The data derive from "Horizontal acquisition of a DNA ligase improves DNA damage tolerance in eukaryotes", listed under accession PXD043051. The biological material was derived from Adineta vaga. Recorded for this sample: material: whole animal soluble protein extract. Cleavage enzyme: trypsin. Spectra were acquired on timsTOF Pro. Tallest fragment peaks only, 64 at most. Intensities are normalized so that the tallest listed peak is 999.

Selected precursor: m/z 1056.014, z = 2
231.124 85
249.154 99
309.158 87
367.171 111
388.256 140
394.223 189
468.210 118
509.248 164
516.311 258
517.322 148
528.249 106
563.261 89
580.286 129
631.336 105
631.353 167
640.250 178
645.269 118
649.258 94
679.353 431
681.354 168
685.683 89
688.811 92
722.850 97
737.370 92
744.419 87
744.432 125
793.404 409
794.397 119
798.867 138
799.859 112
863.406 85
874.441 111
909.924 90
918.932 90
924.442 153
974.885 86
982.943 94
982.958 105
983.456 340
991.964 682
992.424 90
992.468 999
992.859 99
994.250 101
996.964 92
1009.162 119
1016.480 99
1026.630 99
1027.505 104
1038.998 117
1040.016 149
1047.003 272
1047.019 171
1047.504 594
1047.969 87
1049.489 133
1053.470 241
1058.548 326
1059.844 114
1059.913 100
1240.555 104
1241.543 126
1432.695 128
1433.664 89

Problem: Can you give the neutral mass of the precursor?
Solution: 2110.013 Da, which is the difference m/z − 1.00728 multiplied by 2.

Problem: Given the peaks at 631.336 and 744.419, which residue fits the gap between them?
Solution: The spacing comes out at 113.083. That corresponds to leucine or isoleucine (L/I), residue mass 113.084.

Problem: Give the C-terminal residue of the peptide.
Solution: K, that is, lysine.

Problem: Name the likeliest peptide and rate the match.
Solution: KHQDAVNEMGEQIDQLQK - confident, 98%

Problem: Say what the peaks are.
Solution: 388.256 is y3; 516.311 is y4; 631.336 is y5; 744.419 is y6; 1058.548 is y9; 1432.695 is y12; 991.964 is y17^2; 394.223 is b3; 509.248 is b4; 580.286 is b5; 679.353 is b6; 793.404 is b7; 1053.470 is b9; 918.932 is b16^2; 982.958 is b17^2; 983.456 is y17-NH3^2; 563.261 is b5-NH3; 909.924 is b16-H2O^2; 1047.003 is precursor-H2O^2; 1047.504 is precursor-NH3^2; 992.468 is y17^2+i

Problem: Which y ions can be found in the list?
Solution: y3, y4, y5, y6, y9, y12 and y17.

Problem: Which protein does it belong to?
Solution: Myosin heavy chain (EDS130_LOCUS12759, A0A814DMT6, Adineta ricciae), residues 1338 to 1355; the same sequence is also encoded elsewhere (other genes: 13).